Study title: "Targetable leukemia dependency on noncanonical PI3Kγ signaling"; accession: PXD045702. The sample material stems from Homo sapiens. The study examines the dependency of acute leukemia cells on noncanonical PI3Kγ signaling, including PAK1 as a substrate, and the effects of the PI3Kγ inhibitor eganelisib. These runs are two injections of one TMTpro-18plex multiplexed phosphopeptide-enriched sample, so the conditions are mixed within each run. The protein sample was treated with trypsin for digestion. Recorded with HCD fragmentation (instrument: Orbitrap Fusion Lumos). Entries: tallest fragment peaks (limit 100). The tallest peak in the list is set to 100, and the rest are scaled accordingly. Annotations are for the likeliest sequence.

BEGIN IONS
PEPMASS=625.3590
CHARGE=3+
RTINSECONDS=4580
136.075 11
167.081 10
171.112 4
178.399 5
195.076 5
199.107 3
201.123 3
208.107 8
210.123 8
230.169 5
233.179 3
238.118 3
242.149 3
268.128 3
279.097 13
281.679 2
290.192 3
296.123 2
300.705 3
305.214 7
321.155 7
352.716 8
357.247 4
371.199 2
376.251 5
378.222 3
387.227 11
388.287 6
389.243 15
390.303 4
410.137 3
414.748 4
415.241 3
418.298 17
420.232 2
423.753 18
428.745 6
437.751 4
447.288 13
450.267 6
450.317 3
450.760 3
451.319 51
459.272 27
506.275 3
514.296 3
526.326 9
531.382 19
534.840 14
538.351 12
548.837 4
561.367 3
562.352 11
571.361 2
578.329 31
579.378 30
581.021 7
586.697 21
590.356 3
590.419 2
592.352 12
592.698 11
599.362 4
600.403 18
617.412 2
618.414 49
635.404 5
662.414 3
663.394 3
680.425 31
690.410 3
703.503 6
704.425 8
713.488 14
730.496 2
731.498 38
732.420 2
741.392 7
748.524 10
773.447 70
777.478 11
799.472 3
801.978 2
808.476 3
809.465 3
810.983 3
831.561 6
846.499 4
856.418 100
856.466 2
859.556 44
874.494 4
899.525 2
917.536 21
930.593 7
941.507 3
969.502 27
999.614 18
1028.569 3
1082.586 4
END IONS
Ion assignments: 451.32 is y1 +K(tmtpro), 579.38 is y2 +Q, 290.19 is y2^2, 680.43 is y3 +T, 777.48 is y4 +P, 389.24 is y4^2, 418.30 is b1 +(tmtpro)-I, 531.38 is b2 +L, 618.41 is b3 +S, 731.50 is b4 +L, 859.56 is b5 +Q, 930.59 is b6 +A, 561.37 is y2-18, 562.35 is y2-17, 281.68 is y2-17^2, 662.41 is y3-18, 663.39 is y3-17, 846.50 is y5-98, 423.75 is y5-98^2, 917.54 is y6-98, 459.27 is y6-98^2, 600.40 is b3-18, 713.49 is b4-18, 999.61 is b7-98, 390.30 is a1, 590.42 is a3, 703.50 is a4, 831.56 is a5, 592.70 is parent-98^3, 171.11 is internal PT-28, 199.11 is internal PT, 201.12 is internal LS, 242.15 is internal LQ, 305.21 is whole tag
Candidate sequences:
1) (tmtpro)-ILSLQAS(ph)PTQK(tmtpro) [confident, 99%]
Modifications: a TMTpro tag on the N-terminus, phosphorylation on S7 and a TMTpro tag on K11
Molecular formula: C68[13C]14H143N16[15N]4O26P
Error: -1.0 ppm
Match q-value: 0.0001
From protein: Transcription initiation factor TFIID subunit 4B (TAF4B, Q92750)